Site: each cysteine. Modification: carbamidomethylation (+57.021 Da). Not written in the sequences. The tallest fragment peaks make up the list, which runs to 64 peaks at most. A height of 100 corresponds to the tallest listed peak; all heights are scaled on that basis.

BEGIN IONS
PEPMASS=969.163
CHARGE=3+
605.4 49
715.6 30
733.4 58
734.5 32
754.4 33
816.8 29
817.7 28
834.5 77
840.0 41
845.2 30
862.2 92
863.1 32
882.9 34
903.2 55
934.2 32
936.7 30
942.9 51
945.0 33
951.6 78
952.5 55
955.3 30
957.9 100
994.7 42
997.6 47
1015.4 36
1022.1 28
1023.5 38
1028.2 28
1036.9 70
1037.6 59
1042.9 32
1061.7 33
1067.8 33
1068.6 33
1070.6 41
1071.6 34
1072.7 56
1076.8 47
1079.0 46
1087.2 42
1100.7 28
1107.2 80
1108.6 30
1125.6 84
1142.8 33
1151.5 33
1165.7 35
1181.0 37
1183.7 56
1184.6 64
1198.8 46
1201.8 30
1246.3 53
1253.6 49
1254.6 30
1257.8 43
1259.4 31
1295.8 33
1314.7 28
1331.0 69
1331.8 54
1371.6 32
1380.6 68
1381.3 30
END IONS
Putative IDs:
1. VQAVLNESQTILQDIQQYTGATEDIK | 90%
Modified residues: none | Chemical formula: C125H205N33O46 | Matched intensity: 34% | Bond coverage: 10 of 25 | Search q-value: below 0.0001 | Residues the ladder does not order: V1-E7, S8-T10, L12-I15, G20-A21, E23-K26
Marked peaks:
605.4 y5
733.4 y7
734.5 y7 M+1
754.4 b7
834.5 y8
862.2 y15^2
955.3 b17^2
997.6 y9
1036.9 b18^2
1070.6 b10
1071.6 b10 M+1
1076.8 y19^2
1087.2 b19^2
1125.6 y10
1151.5 b21^2
1183.7 b11
1201.8 b22^2
1253.6 y11
1254.6 y11 M+1
1314.7 b24-H2O^2

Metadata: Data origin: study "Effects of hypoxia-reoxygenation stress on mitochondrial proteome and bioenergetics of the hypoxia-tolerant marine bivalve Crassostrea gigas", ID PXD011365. Material from Magallana gigas was analysed. Conditions of this sample: material: gill mitochondria; extract: phosphoprotein-enriched mitochondrial proteins. The proteins had been digested by trypsin. MS2 resolution: low (0.5 m/z tolerance).